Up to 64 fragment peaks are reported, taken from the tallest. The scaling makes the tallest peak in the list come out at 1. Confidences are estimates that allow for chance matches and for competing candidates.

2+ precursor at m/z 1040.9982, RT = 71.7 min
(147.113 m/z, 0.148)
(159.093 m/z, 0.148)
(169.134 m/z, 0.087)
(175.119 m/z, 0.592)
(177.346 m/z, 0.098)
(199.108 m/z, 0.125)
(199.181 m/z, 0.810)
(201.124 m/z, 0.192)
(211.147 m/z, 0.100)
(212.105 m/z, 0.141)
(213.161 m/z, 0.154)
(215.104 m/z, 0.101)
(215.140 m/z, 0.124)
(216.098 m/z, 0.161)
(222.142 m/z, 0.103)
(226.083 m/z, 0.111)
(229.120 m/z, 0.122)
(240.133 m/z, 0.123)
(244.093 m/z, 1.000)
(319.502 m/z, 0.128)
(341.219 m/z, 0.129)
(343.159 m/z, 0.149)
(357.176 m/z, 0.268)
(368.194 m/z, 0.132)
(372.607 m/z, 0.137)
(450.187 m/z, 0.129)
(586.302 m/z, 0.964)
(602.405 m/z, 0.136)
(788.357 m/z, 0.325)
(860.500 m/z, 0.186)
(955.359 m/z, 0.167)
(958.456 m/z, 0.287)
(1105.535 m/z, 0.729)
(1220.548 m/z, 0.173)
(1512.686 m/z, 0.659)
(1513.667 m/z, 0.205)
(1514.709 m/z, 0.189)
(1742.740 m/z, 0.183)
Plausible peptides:
- LIQDVYEDFGLSDYTFR - 0.90
Calculated mass: 2079.9789 Da
Explained intensity: 66%
Backbone bonds with an ion: 7 of 16
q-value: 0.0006
Observed mass: 2079.982 Da
Order not shown by the fragments: L1-V5, Y6-E7, G10-L11, S12-D13, Y14-F16
Labelled peaks: [(175.119, "y1"), (199.181, "a2"), (201.124, "int. LS"), (215.104, "int. DV"), (216.098, "int. QD-CO"), (244.093, "int. QD"), (343.159, "int. QDV"), (357.176, "int. IQD"), (586.302, "y4"), (788.357, "y6"), (958.456, "y8"), (1105.535, "y9"), (1220.548, "y10"), (1512.686, "y12")]

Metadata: Proteomics-type runs of Bacillus samples. The digestion used trypsin.